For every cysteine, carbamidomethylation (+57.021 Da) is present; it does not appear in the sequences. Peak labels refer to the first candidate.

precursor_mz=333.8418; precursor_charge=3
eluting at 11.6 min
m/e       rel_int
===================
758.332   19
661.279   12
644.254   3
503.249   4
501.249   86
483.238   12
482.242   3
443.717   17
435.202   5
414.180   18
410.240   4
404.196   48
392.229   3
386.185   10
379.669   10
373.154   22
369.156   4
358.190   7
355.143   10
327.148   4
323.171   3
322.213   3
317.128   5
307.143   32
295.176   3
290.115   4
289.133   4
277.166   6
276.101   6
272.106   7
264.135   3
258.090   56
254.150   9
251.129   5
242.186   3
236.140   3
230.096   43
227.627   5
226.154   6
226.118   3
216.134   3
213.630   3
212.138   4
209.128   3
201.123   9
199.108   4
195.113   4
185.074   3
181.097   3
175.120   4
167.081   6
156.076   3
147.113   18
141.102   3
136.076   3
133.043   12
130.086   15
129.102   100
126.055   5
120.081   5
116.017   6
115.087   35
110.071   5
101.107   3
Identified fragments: 147.113 y1 +K, 307.143 y2 +C, 404.196 y3 +P, 501.249 y4 +P, 251.129 y4^2, 661.279 y5 +C, 758.332 y6 +P, 379.669 y6^2, 443.717 y7^2 +K, 242.186 b2 +IK, 129.102 y1-H2O, 130.086 y1-NH3, 289.133 y2-H2O, 290.115 y2-NH3, 386.185 y3-H2O, 483.238 y4-H2O, 644.254 y5-NH3, 435.202 y7-NH3^2, 322.213 b3-NH3, 482.242 b4-NH3, 355.143 int PCP, 101.107 imm(K), 133.043 imm(C(cam))
Peptide candidates:
1) IKPCPPCK, 0.99
Modified residues: only the fixed ones | Monoisotopic mass: 998.5041 Da | Matched intensity: 56% | Backbone bonds with an ion: 7 of 7 | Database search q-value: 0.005 | Specificity: one end was not made by the enzyme | Order not shown by the fragments: none

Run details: Sample details: organism: Mus musculus infected with Toxoplasma gondii; material: serum; treatment: infection with T. gondii RH tachyzoites; time: 60 h post-infection; extract: immunoprecipitation with anti-ESA mouse serum, SDS-PAGE. Proteolytic enzyme: trypsin. Acquired on Q Exactive HF.